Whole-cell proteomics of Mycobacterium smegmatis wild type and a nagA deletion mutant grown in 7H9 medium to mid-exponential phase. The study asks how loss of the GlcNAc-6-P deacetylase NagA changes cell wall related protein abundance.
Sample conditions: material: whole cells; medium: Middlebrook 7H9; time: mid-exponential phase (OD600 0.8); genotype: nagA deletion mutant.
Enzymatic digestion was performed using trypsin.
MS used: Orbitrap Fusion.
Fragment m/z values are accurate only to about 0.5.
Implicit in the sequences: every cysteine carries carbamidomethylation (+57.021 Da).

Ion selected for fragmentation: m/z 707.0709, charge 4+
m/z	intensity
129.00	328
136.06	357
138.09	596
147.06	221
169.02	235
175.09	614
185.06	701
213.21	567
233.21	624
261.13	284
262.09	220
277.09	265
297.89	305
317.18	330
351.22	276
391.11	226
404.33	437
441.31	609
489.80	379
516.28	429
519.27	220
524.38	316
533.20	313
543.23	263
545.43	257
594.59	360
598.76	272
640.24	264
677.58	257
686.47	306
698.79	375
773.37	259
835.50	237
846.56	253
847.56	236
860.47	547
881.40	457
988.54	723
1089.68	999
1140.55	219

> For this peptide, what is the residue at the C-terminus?
Residue: arginine (R).

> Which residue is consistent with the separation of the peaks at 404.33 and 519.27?
The observed gap, 114.94, agrees with the residue mass of aspartate (D), 115.03.

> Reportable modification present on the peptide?
No modifications to list.

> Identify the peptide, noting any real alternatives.
1. RGHNEGDDPSMTQPYMYDVIDTKR, 99%

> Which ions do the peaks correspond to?
175.09 y1
404.33 y3
519.27 y4
846.56 y7
1140.55 y9
351.22 b3
233.21 b4²⁺
297.89 b5²⁺
881.40 b8
441.31 b8²⁺
489.80 b9²⁺
533.20 b10²⁺
598.76 b11²⁺
640.24 b12-H2O²⁺
136.06 imm. Y